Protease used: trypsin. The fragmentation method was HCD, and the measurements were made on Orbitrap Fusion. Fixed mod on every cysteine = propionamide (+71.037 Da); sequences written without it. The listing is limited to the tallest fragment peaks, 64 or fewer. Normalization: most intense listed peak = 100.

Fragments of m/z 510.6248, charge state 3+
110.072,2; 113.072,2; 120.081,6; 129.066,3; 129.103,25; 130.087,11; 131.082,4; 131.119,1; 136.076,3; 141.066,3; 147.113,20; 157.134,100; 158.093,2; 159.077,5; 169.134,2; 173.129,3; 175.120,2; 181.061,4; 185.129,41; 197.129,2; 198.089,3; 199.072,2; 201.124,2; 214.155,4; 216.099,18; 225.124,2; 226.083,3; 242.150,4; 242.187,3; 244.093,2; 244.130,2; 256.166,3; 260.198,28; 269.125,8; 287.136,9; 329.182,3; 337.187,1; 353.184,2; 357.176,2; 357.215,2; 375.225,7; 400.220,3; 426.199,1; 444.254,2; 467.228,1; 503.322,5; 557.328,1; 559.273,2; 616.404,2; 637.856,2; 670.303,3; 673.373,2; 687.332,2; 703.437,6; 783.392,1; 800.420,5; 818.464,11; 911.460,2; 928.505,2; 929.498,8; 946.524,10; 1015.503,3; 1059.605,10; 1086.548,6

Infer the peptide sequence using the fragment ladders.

Given a precursor m/z of 510.6248 and a charge of 3+, the neutral mass equals 1528.853 Da.

From the C-terminus, the y series, with water plus one proton (19.018) as its origin:
y1 147.113: +128.095 = K
y2 260.198: +113.085 = L/I
y3 375.225: +115.027 = D
y4 503.322: +128.097 = K
y5 616.404: +113.082 = L/I
y6 703.437: +87.033 = S
y7 818.464: +115.027 = D
y8 946.524: +128.060 = Q
y9 1059.605: +113.081 = L/I
Interval from the last y ion to the full peptide (MH+): 470.25 = a stretch of undetermined residues

b series, reading in from the N-terminus, initial value a proton (1.007):
b2 185.129: +184.122 = a gap consistent with A + L/I
b3 256.166: +71.037 = A

Between the cleavages of b 256.166 and y 1059.605, by the precursor mass: 215.10 = a gap consistent with N + T, or Q + S

What the steps support is [184.122]A[215.10]LQDSLKDLK; they leave the rest open. Any L could be I.

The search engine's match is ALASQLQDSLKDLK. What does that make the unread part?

The gap of 184.122 is AL, calculated 184.121.
The gap of 215.10 is SQ, calculated 215.091.
The whole peptide comes to 1528.846 Da, against 1528.853 measured.

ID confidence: confident
Peak labels: y(1)-H2O 129.10; y(1)-NH3 130.09; internal AS-CO 131.08; internal AS-H2O 141.07; y(1) 147.11; a(2) 157.13; internal AS 159.08; internal SL-CO 173.13; b(2) 185.13; internal SQ-H2O 198.09; internal SL 201.12; internal QL-CO 214.16; internal SQ 216.10; internal QL 242.15; y(2)-H2O 242.19; internal QD 244.09; internal KD 244.13; b(3) 256.17; y(2) 260.20; internal ASQ-H2O 269.13; internal ASQ 287.14; internal SQL 329.18; internal LQD 357.18; y(3)-H2O 357.22; y(3) 375.23; internal LASQ 400.22; y(4) 503.32; y(5) 616.40; y(11)++ 637.86; y(12)++ 673.37; y(6) 703.44; y(7) 818.46; y(8)-H2O 928.51; y(8)-NH3 929.50; y(8) 946.52; y(9) 1059.61